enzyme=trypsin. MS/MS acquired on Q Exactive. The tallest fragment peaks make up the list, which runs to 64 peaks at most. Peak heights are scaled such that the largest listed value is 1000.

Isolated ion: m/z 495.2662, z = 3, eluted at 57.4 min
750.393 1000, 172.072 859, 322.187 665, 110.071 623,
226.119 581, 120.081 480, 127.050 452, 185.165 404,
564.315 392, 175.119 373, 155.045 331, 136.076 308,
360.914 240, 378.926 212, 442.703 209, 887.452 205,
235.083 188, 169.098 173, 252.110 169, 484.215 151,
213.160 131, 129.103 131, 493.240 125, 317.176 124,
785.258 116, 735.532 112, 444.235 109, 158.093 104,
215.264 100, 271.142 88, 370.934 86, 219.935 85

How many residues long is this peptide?
Number of residues: 12.

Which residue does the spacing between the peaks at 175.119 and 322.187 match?
They sit 147.068 apart, and that matches phenylalanine (F) (residue mass 147.068).

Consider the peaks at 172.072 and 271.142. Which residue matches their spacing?
A difference of 99.070 is observed; it matches valine (V), residue mass 99.068.

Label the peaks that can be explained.
| m/z | ion |
|---|---|
| 175.119 | y1 |
| 322.187 | y2 |
| 226.119 | y3++ |
| 564.315 | y4 |
| 750.393 | y5 |
| 887.452 | y6 |
| 444.235 | y6++ |
| 172.072 | b2 |
| 271.142 | b3 |
| 158.093 | y1-NH3 |
| 155.045 | b2-NH3 |
| 185.165 | internal-VL-CO |
| 213.160 | internal-VL |
| 252.110 | internal-NH |
| 110.071 | H immonium |
| 120.081 | F immonium |

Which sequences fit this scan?
GNVLVNHWIEFR (confidence 99%)

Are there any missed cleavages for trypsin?
No site was missed.

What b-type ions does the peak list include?
b2 and b3.